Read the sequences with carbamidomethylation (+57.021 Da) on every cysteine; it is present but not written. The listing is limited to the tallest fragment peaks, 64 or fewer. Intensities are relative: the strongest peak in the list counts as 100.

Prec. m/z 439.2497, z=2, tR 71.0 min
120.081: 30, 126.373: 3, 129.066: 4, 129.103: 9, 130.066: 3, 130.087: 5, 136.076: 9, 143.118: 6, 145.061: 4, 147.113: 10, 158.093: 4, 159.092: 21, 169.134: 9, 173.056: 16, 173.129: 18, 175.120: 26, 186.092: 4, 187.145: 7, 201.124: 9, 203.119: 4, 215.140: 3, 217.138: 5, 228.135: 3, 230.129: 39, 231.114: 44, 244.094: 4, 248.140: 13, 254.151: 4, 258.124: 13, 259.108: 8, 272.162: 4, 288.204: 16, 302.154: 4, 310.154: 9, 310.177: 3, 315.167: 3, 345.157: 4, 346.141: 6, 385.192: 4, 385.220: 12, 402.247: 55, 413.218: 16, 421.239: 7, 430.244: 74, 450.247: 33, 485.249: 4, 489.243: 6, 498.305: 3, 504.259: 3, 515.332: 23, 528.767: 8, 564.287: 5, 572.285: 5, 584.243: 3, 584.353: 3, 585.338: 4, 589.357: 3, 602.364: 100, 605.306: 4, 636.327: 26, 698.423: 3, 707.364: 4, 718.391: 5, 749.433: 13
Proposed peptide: QFSNLIR
Probability: 75%
Not ruled out: QFSLNIR, 25%
Precursor neutral mass: 876.485 Da
Fragment assignments, assuming the first:
y1	175.120
y2	288.204
y4	515.332
y5	602.364
y6	749.433
y1-NH3	158.093
y4-NH3	498.305
y5-H2O	584.353
y5-NH3	585.338
b2-H2O	258.124
b2-NH3	259.108
b3-H2O	345.157
b3-NH3	346.141
b5-H2O	572.285
a2	248.140
parent-H2O(2+)	430.244
int(NL)	228.135
int(SNL)	315.167
imm. F	120.081

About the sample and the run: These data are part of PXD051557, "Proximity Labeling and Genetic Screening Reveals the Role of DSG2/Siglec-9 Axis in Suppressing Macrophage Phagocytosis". The sample was taken from Homo sapiens. Sample conditions: strain: A375 melanoma cell line; material: cells; extract: streptavidin enrichment of biotinylated proteins. The sample was digested using trypsin. Precursors were fragmented using HCD; instrument: Q Exactive.